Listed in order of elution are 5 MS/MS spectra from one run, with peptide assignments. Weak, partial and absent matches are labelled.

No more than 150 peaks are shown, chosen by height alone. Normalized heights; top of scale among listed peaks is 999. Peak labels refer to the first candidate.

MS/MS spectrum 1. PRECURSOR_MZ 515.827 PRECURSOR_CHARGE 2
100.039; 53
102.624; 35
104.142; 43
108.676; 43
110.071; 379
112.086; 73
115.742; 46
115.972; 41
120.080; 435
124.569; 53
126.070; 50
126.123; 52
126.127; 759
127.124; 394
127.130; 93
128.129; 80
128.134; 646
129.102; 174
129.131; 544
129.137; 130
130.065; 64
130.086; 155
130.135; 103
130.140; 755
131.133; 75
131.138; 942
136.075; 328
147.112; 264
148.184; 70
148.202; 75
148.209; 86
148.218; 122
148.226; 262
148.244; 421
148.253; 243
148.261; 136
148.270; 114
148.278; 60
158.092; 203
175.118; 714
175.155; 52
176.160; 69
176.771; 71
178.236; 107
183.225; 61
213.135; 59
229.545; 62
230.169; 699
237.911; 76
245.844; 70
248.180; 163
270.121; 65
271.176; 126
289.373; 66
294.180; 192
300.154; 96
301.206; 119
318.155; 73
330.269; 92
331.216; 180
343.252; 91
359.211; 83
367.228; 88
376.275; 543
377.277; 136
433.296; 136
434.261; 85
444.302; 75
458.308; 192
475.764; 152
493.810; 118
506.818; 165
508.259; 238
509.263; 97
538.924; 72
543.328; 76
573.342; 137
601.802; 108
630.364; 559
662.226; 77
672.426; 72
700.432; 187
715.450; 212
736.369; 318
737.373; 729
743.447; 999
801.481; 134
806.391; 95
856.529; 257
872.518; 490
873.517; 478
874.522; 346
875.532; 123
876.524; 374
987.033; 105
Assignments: -
Peptide matches: not identified

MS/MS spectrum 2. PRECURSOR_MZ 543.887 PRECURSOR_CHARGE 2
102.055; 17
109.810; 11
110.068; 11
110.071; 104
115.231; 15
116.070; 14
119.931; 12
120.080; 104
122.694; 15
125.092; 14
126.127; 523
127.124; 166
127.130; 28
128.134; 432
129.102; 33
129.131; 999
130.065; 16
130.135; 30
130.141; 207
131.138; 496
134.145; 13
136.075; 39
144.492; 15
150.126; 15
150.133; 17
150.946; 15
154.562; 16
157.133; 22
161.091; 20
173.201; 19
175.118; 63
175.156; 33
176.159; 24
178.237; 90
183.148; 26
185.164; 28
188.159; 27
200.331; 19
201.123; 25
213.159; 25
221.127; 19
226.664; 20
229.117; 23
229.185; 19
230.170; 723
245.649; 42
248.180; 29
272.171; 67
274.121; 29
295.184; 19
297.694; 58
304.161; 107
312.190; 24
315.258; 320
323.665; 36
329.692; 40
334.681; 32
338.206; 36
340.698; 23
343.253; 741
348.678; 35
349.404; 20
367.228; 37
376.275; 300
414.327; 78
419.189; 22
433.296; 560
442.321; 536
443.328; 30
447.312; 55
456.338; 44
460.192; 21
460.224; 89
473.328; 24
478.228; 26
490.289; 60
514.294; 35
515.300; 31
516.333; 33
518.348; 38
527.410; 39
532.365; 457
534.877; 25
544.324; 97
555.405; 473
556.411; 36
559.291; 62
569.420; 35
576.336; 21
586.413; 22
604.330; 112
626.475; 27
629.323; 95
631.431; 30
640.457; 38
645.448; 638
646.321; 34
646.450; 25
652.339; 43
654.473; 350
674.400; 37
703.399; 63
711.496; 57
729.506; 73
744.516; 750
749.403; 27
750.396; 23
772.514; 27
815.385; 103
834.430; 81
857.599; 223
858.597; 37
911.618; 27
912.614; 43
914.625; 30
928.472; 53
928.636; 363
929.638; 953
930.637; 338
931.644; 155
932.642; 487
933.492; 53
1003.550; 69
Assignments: -
Peptide matches: unknown

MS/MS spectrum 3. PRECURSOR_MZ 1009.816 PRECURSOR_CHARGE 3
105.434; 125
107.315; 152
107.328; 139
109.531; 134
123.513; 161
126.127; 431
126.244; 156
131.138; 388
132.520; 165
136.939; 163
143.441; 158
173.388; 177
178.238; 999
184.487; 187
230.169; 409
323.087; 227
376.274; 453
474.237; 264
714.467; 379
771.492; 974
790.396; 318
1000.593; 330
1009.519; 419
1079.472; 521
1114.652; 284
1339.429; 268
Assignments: -
Peptide matches: unassigned

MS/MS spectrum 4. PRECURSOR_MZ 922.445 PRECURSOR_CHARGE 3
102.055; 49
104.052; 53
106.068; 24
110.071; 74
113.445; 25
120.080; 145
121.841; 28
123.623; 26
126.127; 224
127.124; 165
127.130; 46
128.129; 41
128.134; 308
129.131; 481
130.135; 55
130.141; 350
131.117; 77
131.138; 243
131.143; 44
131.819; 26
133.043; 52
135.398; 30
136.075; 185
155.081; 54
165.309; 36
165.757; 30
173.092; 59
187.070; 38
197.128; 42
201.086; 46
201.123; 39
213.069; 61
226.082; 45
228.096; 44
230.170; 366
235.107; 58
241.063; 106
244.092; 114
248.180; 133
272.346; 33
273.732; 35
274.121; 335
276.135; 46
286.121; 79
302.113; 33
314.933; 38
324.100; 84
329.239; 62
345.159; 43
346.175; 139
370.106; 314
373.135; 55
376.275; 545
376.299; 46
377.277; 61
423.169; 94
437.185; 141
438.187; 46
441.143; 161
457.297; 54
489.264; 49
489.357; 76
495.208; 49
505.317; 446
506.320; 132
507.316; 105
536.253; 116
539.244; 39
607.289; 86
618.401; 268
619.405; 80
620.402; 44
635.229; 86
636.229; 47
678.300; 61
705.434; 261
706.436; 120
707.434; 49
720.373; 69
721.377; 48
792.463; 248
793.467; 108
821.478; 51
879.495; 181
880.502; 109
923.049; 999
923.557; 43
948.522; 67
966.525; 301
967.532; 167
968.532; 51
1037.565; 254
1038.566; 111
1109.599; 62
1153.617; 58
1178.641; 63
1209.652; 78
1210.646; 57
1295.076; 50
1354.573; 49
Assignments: -
Peptide matches: unknown

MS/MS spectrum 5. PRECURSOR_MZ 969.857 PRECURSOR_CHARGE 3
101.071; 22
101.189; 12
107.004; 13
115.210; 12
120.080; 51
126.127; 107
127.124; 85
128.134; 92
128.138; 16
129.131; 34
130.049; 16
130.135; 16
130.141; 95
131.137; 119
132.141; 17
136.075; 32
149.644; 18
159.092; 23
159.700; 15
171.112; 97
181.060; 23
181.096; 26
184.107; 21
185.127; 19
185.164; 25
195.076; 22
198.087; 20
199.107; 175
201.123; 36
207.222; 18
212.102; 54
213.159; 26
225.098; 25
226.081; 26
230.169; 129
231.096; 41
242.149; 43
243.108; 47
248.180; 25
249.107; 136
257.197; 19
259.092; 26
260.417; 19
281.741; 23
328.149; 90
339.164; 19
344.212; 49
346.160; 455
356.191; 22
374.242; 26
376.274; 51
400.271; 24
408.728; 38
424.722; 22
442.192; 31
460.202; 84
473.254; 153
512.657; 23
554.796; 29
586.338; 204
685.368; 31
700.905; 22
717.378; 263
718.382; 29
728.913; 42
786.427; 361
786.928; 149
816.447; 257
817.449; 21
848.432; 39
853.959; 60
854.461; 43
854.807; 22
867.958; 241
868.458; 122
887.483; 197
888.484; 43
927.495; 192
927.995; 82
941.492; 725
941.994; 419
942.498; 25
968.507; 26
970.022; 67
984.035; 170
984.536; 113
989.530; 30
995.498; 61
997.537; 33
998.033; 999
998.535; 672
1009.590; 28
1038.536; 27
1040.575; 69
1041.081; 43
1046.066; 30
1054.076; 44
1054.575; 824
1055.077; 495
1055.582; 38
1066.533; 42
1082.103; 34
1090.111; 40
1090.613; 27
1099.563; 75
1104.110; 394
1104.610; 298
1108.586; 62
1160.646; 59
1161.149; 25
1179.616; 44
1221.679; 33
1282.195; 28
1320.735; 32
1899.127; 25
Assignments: -
Peptide matches: no reliable match

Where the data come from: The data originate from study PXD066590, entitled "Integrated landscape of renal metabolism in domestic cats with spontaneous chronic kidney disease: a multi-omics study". The sample was prepared from Felis catus. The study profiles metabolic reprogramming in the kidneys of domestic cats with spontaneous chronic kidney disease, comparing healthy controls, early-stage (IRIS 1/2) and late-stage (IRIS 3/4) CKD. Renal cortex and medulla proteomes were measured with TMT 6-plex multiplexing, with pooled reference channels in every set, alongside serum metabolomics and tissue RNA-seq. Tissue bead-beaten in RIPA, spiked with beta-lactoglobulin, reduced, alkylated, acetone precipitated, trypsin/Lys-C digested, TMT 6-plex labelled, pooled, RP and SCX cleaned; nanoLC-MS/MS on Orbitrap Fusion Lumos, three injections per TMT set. Experimental condition: material: kidney cortex. The peptides come from proteins digested with trypsin. Instrument for these spectra: Orbitrap Fusion Lumos.